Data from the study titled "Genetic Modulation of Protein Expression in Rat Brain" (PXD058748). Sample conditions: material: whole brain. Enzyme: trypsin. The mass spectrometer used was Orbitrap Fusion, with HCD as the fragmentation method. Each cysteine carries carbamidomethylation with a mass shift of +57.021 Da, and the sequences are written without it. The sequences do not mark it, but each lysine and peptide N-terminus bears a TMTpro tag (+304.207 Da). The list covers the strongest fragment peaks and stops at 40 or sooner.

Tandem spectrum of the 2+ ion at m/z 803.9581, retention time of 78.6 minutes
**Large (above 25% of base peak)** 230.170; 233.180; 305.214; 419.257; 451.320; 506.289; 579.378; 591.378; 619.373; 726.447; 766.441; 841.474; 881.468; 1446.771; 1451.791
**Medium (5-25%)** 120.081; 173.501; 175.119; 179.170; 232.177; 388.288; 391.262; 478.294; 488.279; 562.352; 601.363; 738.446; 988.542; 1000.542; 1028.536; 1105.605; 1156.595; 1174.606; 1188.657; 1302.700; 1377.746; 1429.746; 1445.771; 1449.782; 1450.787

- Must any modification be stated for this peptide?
  No.

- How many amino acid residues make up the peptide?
  Length: 8 residues.

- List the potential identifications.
  1. NSLFDFQK (99%)

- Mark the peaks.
  120.081: immonium F | 305.214: tag ion | 391.262: a_1 | 419.257: b_1 | 451.320: y_1 | 478.294: a_2 | 488.279: b_2-H2O | 506.289: b_2 | 562.352: y_2-NH3 | 579.378: y_2 | 591.378: a_3 | 601.363: b_3-H2O | 619.373: b_3 | 726.447: y_3 | 738.446: a_4 | 766.441: b_4 | 841.474: y_4 | 881.468: b_5 | 988.542: y_5 | 1000.542: a_6 | 1028.536: b_6 | 1156.595: b_7 | 1188.657: y_7

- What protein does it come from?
  Fibrinogen alpha chain (Fga, P06399), residues 91 to 98.

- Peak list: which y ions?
  y1, y2, y3, y4, y5 and y7.

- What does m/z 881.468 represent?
  The peak at m/z 881.468 comes from b_5, that is, the first 5 residues (NSLFD), charge 1+.